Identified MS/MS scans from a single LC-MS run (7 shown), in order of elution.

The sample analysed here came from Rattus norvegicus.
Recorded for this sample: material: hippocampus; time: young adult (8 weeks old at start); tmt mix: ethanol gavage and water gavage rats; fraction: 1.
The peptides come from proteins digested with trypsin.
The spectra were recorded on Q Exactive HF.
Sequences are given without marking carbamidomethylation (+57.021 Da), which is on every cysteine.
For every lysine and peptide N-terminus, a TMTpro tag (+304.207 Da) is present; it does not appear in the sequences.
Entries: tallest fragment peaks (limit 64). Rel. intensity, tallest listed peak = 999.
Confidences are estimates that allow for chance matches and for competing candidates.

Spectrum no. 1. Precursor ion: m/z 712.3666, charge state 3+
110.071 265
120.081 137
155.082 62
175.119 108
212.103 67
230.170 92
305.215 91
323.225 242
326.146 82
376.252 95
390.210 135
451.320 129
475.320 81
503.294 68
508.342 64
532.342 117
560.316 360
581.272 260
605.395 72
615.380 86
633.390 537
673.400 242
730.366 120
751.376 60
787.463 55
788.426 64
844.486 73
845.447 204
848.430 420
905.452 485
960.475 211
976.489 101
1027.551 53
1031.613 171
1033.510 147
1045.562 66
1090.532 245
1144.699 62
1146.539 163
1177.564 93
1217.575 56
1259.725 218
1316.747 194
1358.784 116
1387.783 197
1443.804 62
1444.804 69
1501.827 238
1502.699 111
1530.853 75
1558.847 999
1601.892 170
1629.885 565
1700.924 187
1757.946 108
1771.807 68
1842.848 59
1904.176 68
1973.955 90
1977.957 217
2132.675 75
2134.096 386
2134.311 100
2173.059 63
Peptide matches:
* AVGTPGGNSGGAGPGISTMSR | 0.99
Bonds covered: 15 of 20
Assigned peaks: {"175.12": "y1", "212.10": "int. PGG", "305.22": "cleaved tag", "326.15": "int. PGGN", "376.25": "b1", "475.32": "b2", "532.34": "b3", "581.27": "y5", "605.40": "a4", "615.38": "b4-H2O", "633.39": "b4", "751.38": "y7", "787.46": "b6", "844.49": "b7", "848.43": "y8", "905.45": "y9", "976.49": "y10", "1027.55": "b9-H2O", "1033.51": "y11", "1045.56": "b9", "1090.53": "y12", "1177.56": "y13", "1502.70": "y17"}

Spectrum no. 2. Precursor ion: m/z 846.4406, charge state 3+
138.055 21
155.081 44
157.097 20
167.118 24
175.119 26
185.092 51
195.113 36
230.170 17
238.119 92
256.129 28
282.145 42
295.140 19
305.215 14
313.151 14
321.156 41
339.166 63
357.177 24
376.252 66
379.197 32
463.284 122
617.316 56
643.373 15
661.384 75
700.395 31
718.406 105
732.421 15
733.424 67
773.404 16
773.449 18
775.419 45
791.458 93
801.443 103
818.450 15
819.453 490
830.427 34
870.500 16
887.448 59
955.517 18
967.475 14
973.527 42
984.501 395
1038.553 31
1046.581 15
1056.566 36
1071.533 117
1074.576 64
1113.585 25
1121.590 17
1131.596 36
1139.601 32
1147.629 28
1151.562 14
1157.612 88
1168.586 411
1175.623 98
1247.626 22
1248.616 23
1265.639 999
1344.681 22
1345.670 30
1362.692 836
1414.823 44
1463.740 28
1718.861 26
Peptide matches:
* ASPTGTPGTTPPPSPGGGVGGAAWR | 0.99
Bonds covered: 17 of 24
Assigned peaks: {"155.08": "int. PG", "157.10": "int. GV", "167.12": "int. PP-CO", "175.12": "y1", "185.09": "int. SP", "195.11": "int. PP", "238.12": "int. PTG-H2O", "256.13": "int. PTG", "282.15": "int. PPS", "305.22": "cleaved tag", "313.15": "int. GTPG", "339.17": "int. PSPG", "357.18": "int. PTGT", "376.25": "b1", "379.20": "int. PPPS", "463.28": "b2", "617.32": "y6", "643.37": "b4-H2O", "661.38": "b4", "700.40": "b5-H2O", "718.41": "b5", "773.40": "y8", "791.46": "a6", "801.44": "b6-H2O", "819.45": "b6", "830.43": "y9", "887.45": "y10", "955.52": "b8-H2O", "967.48": "y11-NH3", "973.53": "b8", "984.50": "y11", "1046.58": "a9", "1056.57": "b9-H2O", "1071.53": "y12", "1074.58": "b9", "1147.63": "a10", "1151.56": "y13-NH3", "1157.61": "b10-H2O", "1168.59": "y13", "1175.62": "b10", "1247.63": "y14-H2O", "1248.62": "y14-NH3", "1265.64": "y14", "1344.68": "y15-H2O", "1345.67": "y15-NH3", "1362.69": "y15", "1463.74": "y16", "1718.86": "y19"}

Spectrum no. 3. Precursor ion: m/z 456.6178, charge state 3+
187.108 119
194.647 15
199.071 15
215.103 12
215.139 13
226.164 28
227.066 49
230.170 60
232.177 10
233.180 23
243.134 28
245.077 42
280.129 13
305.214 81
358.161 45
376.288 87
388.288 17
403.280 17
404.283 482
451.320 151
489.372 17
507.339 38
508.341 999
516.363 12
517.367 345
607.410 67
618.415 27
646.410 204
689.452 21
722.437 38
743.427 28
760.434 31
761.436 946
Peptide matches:
* VLEDVGK | 0.99
Bonds covered: 6 of 6
Assigned peaks: {"187.11": "int. DV-CO", "215.10": "int. DV", "215.14": "int. LE-CO", "226.16": "y1++", "227.07": "int. ED-H2O", "243.13": "int. LE", "245.08": "int. ED", "305.21": "cleaved tag", "358.16": "int. LED", "376.29": "a1", "404.28": "b1", "451.32": "y1", "489.37": "a2", "508.34": "y2", "517.37": "b2", "607.41": "y3", "618.42": "a3", "646.41": "b3", "722.44": "y4", "743.43": "b4-H2O", "761.44": "b4"}

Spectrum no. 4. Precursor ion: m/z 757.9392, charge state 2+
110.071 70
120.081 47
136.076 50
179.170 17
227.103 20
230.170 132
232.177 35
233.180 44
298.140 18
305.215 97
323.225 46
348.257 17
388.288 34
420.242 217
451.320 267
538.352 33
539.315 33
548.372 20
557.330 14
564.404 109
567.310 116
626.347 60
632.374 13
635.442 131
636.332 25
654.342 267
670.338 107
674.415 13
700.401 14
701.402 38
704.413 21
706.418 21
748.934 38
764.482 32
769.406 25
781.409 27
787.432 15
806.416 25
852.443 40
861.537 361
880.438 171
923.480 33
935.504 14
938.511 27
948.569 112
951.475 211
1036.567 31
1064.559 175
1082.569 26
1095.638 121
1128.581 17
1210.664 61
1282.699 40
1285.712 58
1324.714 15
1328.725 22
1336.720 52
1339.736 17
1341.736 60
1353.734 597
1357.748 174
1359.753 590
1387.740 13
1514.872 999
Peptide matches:
* DFSPEALK | 0.99
Bonds covered: 7 of 7
Assigned peaks: {"120.08": "imm. F", "298.14": "int. PEA", "305.22": "cleaved tag", "420.24": "b1", "451.32": "y1", "539.32": "a2", "564.40": "y2", "567.31": "b2", "626.35": "a3", "635.44": "y3", "636.33": "b3-H2O", "654.34": "b3", "748.93": "prec-H2O++", "764.48": "y4", "852.44": "a5", "861.54": "y5", "880.44": "b5", "923.48": "a6", "948.57": "y6", "951.48": "b6", "1036.57": "a7", "1064.56": "b7", "1095.64": "y7", "1514.87": "prec"}

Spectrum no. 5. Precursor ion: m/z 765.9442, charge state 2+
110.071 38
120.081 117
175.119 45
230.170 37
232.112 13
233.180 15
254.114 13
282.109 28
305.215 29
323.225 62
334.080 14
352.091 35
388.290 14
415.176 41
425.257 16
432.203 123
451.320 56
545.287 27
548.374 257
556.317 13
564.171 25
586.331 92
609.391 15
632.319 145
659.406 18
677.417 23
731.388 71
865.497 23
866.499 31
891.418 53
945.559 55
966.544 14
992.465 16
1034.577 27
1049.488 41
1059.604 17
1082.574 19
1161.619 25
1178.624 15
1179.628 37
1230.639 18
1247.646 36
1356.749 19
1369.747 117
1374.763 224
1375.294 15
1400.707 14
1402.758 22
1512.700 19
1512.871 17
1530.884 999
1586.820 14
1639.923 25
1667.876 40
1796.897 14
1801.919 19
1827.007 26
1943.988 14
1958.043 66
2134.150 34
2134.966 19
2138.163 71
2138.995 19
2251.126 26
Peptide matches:
* GLLLEDNPSIR | 0.90
Bonds covered: 3 of 10
Assigned peaks: {"175.12": "y1", "305.22": "cleaved tag", "586.33": "y5", "945.56": "b6", "1059.60": "b7", "1530.88": "prec"}

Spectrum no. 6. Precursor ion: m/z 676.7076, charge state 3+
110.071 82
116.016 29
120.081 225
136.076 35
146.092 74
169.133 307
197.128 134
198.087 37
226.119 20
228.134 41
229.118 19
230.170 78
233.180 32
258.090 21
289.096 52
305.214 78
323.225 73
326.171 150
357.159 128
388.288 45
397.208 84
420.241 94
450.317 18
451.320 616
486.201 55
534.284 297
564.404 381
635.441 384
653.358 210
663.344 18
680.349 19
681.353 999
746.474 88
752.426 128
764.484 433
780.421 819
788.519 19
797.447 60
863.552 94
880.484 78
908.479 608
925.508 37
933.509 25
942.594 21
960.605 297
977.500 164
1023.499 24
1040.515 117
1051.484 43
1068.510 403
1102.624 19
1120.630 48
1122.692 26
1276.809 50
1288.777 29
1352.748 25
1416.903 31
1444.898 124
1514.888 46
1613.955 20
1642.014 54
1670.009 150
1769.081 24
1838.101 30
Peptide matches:
* DNFVQCPVEALK | 0.99
Bonds covered: 11 of 11
Assigned peaks: {"120.08": "imm. F", "169.13": "int. PV-CO", "197.13": "int. PV", "228.13": "int. VQ", "229.12": "int. VE", "258.09": "int. CP", "289.10": "int. QC", "305.21": "cleaved tag", "326.17": "int. PVE", "357.16": "int. CPV", "397.21": "int. PVEA", "420.24": "b1", "451.32": "y1", "486.20": "int. CPVE", "534.28": "b2", "564.40": "y2", "635.44": "y3", "653.36": "a3", "663.34": "b3-H2O", "681.35": "b3", "746.47": "y4-H2O", "752.43": "a4", "764.48": "y4", "780.42": "b4", "863.55": "y5", "880.48": "a5", "908.48": "b5", "942.59": "y6-H2O", "960.61": "y6", "1040.52": "a6", "1051.48": "b6-NH3", "1068.51": "b6", "1102.62": "y7-H2O", "1120.63": "y7"}

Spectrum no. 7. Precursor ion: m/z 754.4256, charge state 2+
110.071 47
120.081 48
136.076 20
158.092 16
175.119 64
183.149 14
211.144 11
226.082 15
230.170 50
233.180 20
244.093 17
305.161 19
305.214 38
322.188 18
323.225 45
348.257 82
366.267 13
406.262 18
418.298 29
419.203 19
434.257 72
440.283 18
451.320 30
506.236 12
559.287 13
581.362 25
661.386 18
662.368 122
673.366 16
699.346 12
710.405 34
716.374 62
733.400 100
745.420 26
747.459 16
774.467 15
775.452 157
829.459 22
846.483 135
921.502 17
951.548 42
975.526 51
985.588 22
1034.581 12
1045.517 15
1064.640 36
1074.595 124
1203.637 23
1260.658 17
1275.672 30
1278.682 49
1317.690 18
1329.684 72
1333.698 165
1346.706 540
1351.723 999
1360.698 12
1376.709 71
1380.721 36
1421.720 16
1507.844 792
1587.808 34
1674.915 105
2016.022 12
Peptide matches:
* EVELPLSNFR | 0.99
Bonds covered: 7 of 9
Assigned peaks: {"120.08": "imm. F", "158.09": "y1-NH3", "175.12": "y1", "305.16": "y2-NH3", "305.21": "cleaved tag", "322.19": "y2", "406.26": "a1", "419.20": "y3-NH3", "434.26": "b1", "506.24": "y4-NH3", "559.29": "int. PLSNF", "662.37": "b3", "716.37": "y6-NH3", "733.40": "y6", "745.42": "prec-H2O++", "747.46": "a4", "775.45": "b4", "829.46": "y7-NH3", "846.48": "y7", "975.53": "y8", "985.59": "b6", "1074.60": "y9", "1507.84": "prec"}